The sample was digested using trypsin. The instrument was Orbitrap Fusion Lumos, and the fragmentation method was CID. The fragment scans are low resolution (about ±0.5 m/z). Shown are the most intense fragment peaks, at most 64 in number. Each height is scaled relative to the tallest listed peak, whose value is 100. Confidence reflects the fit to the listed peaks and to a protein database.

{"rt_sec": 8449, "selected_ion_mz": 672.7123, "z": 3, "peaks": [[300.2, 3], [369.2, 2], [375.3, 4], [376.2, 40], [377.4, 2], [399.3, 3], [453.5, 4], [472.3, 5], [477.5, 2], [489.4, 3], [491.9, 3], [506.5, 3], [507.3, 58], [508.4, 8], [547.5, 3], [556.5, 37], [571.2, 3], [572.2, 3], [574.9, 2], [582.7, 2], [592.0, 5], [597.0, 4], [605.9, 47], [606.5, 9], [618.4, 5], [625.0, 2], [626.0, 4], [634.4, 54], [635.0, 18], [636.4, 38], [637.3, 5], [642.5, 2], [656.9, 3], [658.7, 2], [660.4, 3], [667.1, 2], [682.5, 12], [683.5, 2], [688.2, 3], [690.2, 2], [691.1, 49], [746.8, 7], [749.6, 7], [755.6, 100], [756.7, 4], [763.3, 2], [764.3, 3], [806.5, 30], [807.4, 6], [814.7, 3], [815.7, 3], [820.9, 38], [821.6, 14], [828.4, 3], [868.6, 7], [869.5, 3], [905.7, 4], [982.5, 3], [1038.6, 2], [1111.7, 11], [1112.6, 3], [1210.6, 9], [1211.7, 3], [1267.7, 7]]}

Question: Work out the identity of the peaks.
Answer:
375.3,y(4)^2
376.2,y(1)
377.4,y(1)+i
453.5,y(6)^2
472.3,b(2)
491.9,b(6)^2
507.3,y(2)
508.4,y(2)+i
556.5,b(7)^2
574.9,y(8)^2
605.9,b(8)^2
618.4,y(3)-H2O
634.4,b(9)^2
636.4,y(3)
637.3,y(3)+i
682.5,b(4)
683.5,b(4)+i
691.1,b(10)^2
749.6,y(4)
755.6,b(11)^2
806.5,y(5)
807.4,y(5)+i
820.9,b(12)^2
868.6,b(5)
869.5,b(5)+i
905.7,y(6)
982.5,b(6)
1111.7,b(7)
1112.6,b(7)+i
1210.6,b(8)
1211.7,b(8)+i
1267.7,b(9)

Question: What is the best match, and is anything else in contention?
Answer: (+229.16)-LEPIWNEVGLEMK(+229.16)
Posterior probability: 99%

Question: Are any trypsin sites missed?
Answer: Missed cleavages: none.

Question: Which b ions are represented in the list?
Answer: b2, b4, b5, b6, b7, b8, b9, b10, b11 and b12.

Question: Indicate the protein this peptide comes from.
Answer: Protein disulfide-isomerase TMX3 (TMX3, Q96JJ7), residues 59 to 71.

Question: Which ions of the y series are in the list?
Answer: y1, y2, y3, y4, y5, y6 and y8.